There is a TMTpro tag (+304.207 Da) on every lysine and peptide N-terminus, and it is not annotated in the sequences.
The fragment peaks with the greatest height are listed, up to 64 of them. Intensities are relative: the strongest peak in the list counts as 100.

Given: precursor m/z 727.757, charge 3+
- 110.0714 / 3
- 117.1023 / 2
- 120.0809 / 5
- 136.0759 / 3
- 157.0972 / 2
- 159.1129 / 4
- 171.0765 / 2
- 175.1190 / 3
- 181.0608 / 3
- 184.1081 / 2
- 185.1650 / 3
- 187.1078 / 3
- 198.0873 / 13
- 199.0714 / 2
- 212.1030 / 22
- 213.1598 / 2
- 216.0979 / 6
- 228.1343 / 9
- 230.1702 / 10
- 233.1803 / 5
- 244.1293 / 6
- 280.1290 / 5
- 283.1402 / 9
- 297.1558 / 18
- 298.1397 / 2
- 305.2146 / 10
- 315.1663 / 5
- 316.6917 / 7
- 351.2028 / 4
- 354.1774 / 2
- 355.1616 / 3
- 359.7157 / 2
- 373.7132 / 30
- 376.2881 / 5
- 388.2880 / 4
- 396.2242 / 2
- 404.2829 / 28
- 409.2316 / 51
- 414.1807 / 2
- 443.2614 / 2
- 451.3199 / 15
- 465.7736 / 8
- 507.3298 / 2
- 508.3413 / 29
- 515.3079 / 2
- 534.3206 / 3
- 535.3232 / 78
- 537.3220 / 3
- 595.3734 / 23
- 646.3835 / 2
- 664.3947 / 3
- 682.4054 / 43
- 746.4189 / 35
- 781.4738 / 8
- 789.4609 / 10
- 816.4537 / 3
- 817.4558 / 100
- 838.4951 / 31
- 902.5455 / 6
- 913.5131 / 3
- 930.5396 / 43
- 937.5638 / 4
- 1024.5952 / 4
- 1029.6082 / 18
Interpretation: VMPNAIVQSVGVSSGK
Probability: 0.99
Modifications: only the fixed ones
Formula: C83[13C]14H167N21[15N]4O28S
Intensity explained: 78%
Cleavages seen: 14 of 15
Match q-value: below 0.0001
Protein match: Apoptosis-inducing factor 1, mitochondrial (AIFM1, O95831)
Protein positions: 363-378
Protein's organism: Homo sapiens
Measured neutral mass: 2180.249 Da
Annotation:
- 110.0714 / 3 = ?
- 117.1023 / 2 = ?
- 120.0809 / 5 = ?
- 136.0759 / 3 = ?
- 157.0972 / 2 = internal-VG
- 159.1129 / 4 = internal-SV-CO
- 171.0765 / 2 = ?
- 175.1190 / 3 = ?
- 181.0608 / 3 = ?
- 184.1081 / 2 = internal-PN-CO
- 185.1650 / 3 = internal-IV-CO
- 187.1078 / 3 = internal-SV
- 198.0873 / 13 = internal-QS-H2O
- 199.0714 / 2 = ?
- 212.1030 / 22 = internal-PN
- 213.1598 / 2 = internal-IV
- 216.0979 / 6 = internal-QS
- 228.1343 / 9 = internal-VQ
- 230.1702 / 10 = ?
- 233.1803 / 5 = ?
- 244.1293 / 6 = internal-SVG
- 280.1290 / 5 = ?
- 283.1402 / 9 = internal-PNA
- 297.1558 / 18 = internal-VQS-H2O
- 298.1397 / 2 = ?
- 305.2146 / 10 = intact tag
- 315.1663 / 5 = internal-VQS
- 316.6917 / 7 = ?
- 351.2028 / 4 = ?
- 354.1774 / 2 = ?
- 355.1616 / 3 = ?
- 359.7157 / 2 = ?
- 373.7132 / 30 = ?
- 376.2881 / 5 = a1
- 388.2880 / 4 = ?
- 396.2242 / 2 = internal-PNAI
- 404.2829 / 28 = b1
- 409.2316 / 51 = ?
- 414.1807 / 2 = internal-MPNA
- 443.2614 / 2 = ?
- 451.3199 / 15 = y1
- 465.7736 / 8 = ?
- 507.3298 / 2 = a2
- 508.3413 / 29 = y2
- 515.3079 / 2 = ?
- 534.3206 / 3 = ?
- 535.3232 / 78 = b2
- 537.3220 / 3 = ?
- 595.3734 / 23 = y3
- 646.3835 / 2 = ?
- 664.3947 / 3 = y4-H2O
- 682.4054 / 43 = y4
- 746.4189 / 35 = b4
- 781.4738 / 8 = y5
- 789.4609 / 10 = a5
- 816.4537 / 3 = ?
- 817.4558 / 100 = b5
- 838.4951 / 31 = y6
- 902.5455 / 6 = a6
- 913.5131 / 3 = b6-NH3
- 930.5396 / 43 = b6
- 937.5638 / 4 = y7
- 1024.5952 / 4 = y8
- 1029.6082 / 18 = b7

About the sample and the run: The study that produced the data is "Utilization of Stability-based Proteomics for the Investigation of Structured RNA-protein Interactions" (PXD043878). Sample organism: Homo sapiens. The sample: strain: LNCaP; material: nuclear lysate. The digesting enzyme was trypsin. The instrument in this experiment was Orbitrap Exploris 480; ions were fragmented by HCD.